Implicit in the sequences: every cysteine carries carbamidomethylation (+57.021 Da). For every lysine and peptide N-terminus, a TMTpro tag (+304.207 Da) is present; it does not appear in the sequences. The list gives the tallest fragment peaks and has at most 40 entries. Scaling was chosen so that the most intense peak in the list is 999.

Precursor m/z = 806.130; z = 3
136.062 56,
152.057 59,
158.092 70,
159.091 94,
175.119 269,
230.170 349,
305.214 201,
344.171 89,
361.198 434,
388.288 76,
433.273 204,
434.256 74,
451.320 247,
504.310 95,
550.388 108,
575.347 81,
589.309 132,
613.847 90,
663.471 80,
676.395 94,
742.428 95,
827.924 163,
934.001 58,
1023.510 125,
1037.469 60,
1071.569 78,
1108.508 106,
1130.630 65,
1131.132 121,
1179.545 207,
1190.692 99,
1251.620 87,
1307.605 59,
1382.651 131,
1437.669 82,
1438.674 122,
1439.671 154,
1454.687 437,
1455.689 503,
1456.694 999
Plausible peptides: {"ESGSEKPSEDVLVK": "90%"}
Chemical formula: C87[13C]21H181N19[15N]6O35
Calculated mass: 2415.3679 Da
Share of listed intensity explained: 17%
Backbone bonds with an ion: 6 of 13
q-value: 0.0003
Taxon: Homo sapiens
Ions assigned:
| m/z | ion |
|---|---|
| 305.214 | cleaved tag |
| 434.256 | b1 |
| 451.320 | y1 |
| 550.388 | y2 |
| 613.847 | b6++ |
| 663.471 | y3 |
| 827.924 | b10++ |
| 934.001 | b12++ |
| 1190.692 | y8 |
Likely also present: QAATMSEVEWR (2+, m/z 806.41): y1 175.119, y2 361.198, b2 504.310, b3 575.347, y4 589.309, b4 676.395, b7 1023.510, y8 1037.469, y9 1108.508, y10 1179.545, b9 1251.620

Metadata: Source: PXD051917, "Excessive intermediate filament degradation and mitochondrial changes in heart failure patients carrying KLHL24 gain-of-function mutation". Source organism: Homo sapiens. Digestion of the proteins employed trypsin. The instrument in this experiment was Orbitrap Exploris 480; ions were fragmented by HCD.